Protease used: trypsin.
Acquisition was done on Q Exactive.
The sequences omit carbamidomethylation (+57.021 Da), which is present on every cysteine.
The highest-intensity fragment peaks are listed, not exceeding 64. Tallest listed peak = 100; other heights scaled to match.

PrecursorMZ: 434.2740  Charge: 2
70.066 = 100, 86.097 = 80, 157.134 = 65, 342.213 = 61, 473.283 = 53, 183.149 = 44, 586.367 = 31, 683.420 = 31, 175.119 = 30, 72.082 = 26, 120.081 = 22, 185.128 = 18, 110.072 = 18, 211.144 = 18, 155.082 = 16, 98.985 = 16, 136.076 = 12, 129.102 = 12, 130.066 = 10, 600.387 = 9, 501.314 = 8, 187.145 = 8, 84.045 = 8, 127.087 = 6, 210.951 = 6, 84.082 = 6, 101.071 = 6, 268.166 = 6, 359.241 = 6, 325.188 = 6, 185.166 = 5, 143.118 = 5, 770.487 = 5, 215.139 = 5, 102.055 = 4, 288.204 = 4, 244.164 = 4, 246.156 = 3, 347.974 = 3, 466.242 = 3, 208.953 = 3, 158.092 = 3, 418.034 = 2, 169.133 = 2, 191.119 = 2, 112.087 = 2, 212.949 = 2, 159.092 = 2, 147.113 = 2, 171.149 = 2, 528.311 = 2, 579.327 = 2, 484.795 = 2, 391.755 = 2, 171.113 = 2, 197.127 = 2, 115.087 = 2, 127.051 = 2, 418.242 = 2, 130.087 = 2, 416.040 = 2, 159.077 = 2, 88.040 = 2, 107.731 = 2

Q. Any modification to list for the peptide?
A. No, nothing to report.

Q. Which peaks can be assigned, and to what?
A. 70.066 imm. P, 86.097 imm. L/I, 112.087 imm. R-NH3, 157.134 a2, 158.092 y1-NH3, 175.119 y1, 183.149 LP-CO internal, 185.128 b2, 211.144 LP internal, 246.156 y2, 325.188 PLN internal, 342.213 y6(2+), 359.241 y3, 473.283 y4, 586.367 y5, 683.420 y6

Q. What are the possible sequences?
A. ALPLNLAR 99%

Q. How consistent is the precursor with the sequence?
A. Using the theoretical m/z of 434.2742, one obtains an error of -0.4 ppm.

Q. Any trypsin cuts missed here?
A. None present.

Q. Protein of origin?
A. Enoyl CoA dehydratase/isomerase (FRAAL2442, Q0RN05), residues 156 to 163.